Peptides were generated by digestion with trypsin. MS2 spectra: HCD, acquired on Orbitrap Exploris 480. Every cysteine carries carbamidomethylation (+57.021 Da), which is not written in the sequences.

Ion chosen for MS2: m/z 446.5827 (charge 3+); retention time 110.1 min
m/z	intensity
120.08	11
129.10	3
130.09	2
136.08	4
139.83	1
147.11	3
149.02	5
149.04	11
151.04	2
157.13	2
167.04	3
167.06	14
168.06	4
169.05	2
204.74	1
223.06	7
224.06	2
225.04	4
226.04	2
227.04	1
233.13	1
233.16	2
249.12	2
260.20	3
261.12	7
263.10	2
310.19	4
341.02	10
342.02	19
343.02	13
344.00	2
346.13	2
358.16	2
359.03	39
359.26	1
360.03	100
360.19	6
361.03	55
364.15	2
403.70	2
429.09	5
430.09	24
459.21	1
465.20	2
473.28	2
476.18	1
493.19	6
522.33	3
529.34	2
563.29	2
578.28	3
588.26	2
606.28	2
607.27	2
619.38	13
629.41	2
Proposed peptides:
1) FTDEIIPYVIK: 0.90
Mods: none
Calculated monoisotopic mass: 1336.7279 Da
Error: -1.2 ppm
Matched intensity: 15%
Bond coverage: 9 of 10
Neutral mass: 1336.726 Da
Fragment ions:
  147.11 y1
  260.20 y2
  359.26 y3
  522.33 y4
  619.38 y5
  310.19 y5²⁺
  249.12 b2
  364.15 b3
  493.19 b4
  606.28 b5
  129.10 y1-H2O
  130.09 y1-NH3
  588.26 b5-H2O
  465.20 a4
  578.28 a5
  120.08 imm(F)
  136.08 imm(Y)